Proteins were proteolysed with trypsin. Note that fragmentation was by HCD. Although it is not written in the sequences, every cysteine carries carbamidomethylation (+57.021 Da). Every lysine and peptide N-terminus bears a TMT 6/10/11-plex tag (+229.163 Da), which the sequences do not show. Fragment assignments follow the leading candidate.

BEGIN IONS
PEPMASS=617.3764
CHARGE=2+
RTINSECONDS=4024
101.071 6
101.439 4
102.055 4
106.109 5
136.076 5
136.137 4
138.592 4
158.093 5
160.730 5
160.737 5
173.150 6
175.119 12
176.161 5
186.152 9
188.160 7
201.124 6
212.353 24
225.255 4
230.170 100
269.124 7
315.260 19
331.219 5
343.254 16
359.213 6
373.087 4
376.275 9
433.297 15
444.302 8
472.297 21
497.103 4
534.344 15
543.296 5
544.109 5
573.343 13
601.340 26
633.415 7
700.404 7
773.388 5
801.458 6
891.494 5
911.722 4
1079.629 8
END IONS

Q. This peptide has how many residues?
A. Residue count: 7.

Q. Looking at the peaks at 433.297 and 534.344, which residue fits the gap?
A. The difference is 101.047, which corresponds to threonine (T), residue mass 101.048.

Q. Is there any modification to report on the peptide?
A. None.

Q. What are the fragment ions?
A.
imm(E)	102.055
cleaved tag	230.170
a1	315.260
b1	343.254
y1	376.275
y2	433.297
a2	444.302
b2	472.297
y3	534.344
a3	573.343
b3	601.340
y4	633.415
b4	700.404
b5	801.458
y6	891.494

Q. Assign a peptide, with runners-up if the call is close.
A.
  LEEVTGK | almost certain

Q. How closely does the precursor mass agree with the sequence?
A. By calculation the m/z is 617.3764, which means an error of 0.0 ppm.

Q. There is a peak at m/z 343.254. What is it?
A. At m/z 343.254: b1, corresponding to the first residue (L), charge 1+.

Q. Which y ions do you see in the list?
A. y1, y2, y3, y4 and y6.